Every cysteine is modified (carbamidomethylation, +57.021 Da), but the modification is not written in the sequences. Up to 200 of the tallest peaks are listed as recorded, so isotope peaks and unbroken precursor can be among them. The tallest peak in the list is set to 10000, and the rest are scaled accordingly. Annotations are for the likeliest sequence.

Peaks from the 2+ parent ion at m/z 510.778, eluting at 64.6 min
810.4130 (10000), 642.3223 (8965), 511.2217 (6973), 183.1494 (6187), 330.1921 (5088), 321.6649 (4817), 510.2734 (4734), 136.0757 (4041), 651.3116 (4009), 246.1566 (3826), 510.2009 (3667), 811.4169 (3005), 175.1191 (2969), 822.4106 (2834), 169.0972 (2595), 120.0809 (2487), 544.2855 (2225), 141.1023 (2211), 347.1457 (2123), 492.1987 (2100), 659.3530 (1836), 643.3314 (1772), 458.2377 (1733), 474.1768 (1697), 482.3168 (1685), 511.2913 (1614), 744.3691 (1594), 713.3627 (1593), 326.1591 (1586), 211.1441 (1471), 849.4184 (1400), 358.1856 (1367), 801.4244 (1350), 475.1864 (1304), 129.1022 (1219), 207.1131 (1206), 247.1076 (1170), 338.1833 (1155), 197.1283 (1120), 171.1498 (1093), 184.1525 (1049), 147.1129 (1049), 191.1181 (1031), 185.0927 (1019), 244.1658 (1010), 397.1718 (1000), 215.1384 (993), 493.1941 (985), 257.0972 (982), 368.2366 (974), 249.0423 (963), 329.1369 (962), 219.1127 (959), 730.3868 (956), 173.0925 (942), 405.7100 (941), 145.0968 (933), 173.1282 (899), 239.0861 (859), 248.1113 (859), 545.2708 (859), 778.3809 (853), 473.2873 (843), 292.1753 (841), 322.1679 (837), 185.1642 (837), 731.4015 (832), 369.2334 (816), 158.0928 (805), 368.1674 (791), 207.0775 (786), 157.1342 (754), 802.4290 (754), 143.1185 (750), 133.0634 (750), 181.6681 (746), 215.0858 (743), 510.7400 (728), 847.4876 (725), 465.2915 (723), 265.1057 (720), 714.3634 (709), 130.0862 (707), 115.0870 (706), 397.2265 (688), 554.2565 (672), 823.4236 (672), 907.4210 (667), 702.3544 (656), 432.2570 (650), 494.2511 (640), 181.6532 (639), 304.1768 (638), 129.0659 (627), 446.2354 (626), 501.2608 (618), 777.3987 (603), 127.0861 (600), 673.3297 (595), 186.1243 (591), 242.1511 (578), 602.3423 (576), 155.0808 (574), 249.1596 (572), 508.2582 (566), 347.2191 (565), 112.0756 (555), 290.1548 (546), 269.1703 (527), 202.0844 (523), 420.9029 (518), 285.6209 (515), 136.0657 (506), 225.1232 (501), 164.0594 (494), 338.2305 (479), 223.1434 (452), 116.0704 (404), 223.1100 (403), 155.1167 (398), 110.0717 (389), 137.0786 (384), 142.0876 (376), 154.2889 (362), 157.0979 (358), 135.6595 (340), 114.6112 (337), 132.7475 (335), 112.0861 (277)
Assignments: 175.1191: y1 +R, 246.1566: y2 +A, 458.2377: y4 +PD, 545.2708: y5 +S, 642.3223: y6 +P, 321.6649: y6++, 713.3627: y7 +A, 810.4130: y8 +P, 405.7100: y8++, 211.1441: b2 +PI, 158.0928: y1-NH3, 183.1494: a2, 397.1718: int(PSPD), 112.0861: Imm-R-NH3, 184.1525: a2 isotope, 322.1679: y6++ isotope, 643.3314: y6 isotope, 714.3634: y7 isotope, 811.4169: y8 isotope
Possible sequences:
1) PIPAPSPDAR: confident
Modifications: none
Intensity explained: 30%
Backbone bonds with an ion: 7 of 9
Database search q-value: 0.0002
Precursor neutral mass: 1019.541 Da

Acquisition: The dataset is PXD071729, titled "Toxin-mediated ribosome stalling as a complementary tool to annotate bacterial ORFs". Biological source: Mycobacterium tuberculosis H37Rv. Cleavage enzyme: trypsin. Spectra from Orbitrap Eclipse.